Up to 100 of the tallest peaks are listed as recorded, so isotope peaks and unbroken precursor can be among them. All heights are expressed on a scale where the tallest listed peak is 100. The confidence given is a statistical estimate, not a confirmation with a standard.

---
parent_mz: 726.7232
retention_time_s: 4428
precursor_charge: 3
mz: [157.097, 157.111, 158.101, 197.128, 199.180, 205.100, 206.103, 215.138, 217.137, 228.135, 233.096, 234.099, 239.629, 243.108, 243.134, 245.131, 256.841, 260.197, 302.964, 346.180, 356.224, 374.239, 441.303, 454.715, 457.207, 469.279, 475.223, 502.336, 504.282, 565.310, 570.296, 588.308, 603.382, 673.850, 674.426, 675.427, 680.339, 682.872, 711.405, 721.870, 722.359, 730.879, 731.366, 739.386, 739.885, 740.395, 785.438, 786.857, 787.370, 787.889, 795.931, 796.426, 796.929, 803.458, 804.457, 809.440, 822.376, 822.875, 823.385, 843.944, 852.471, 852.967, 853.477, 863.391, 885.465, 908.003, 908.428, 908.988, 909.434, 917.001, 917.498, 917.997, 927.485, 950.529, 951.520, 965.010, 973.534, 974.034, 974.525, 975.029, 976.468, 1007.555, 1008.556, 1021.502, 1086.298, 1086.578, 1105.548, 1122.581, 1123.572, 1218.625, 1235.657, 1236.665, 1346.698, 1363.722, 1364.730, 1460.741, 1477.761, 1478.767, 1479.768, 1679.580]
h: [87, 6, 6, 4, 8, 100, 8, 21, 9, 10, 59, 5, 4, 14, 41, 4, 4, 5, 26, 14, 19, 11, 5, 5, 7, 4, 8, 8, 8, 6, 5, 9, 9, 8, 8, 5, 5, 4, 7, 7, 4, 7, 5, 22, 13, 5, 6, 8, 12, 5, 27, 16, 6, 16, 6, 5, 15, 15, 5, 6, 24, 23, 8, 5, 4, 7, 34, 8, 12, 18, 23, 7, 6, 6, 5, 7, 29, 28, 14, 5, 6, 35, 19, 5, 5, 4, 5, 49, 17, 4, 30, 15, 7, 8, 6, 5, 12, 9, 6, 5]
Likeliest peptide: TMLELLNQLDGFEATKNIK 99%
Chemical formula: C96H160N24O31S
Theoretical neutral mass: 2177.1402 Da
Precursor mass error: +3.5 ppm
Share of listed intensity explained: 66%
Bonds covered: 16 of 18
Residues the ladder does not order: T1-M2, I18-K19
Labelled peaks: a2 (205.100) | a2 isotope (206.103) | internal LE-CO (215.138) | internal ML-CO (217.137) | internal LN (228.135) | b2 (233.096) | b2 isotope (234.099) | internal NQ (243.108) | internal LE (243.134) | internal ML (245.131) | y2 (260.197) | b3 (346.180) | y3 (374.239) | b4-H2O (457.207) | internal LLNQ (469.279) | b4 (475.223) | y4 (502.336) | y9²⁺ (504.282) | b5-H2O (570.296) | b5 (588.308) | y5 (603.382) | y12-NH3²⁺ (673.850) | y6 (674.426) | y6 isotope (675.427) | y13-NH3²⁺ (730.879) | y13²⁺ (739.386) | y13²⁺ isotope (739.885) | y14²⁺ (795.931) | y14²⁺ isotope (796.426) | y14²⁺ 2nd isotope (796.929) | y7 (803.458) | y7 isotope (804.457) | y15²⁺ (852.471) | y15²⁺ isotope (852.967) | y16²⁺ (917.001) | y16²⁺ isotope (917.498) | y16²⁺ 2nd isotope (917.997) | y8 (950.529) | y17-NH3²⁺ (965.010) | y17²⁺ (973.534) | y17²⁺ isotope (974.034) | y9 (1007.555) | y9 isotope (1008.556) | y10-NH3 (1105.548) | y10 (1122.581) | y11-NH3 (1218.625) | y11 (1235.657) | y11 isotope (1236.665) | y12-NH3 (1346.698) | y12 (1363.722) | y12 isotope (1364.730) | y13-NH3 (1460.741) | y13 (1477.761) | y13 isotope (1478.767) | y13 2nd isotope (1479.768)

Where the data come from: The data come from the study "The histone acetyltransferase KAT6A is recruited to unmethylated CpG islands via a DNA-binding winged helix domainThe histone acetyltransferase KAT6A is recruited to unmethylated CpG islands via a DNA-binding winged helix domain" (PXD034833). The sample was obtained from Homo sapiens. Conditions of this sample: strain: HEK293; material: cells; extract: FLAG immunoprecipitation. The digestion used trypsin. Acquisition details: instrument Q Exactive HF, fragmentation HCD.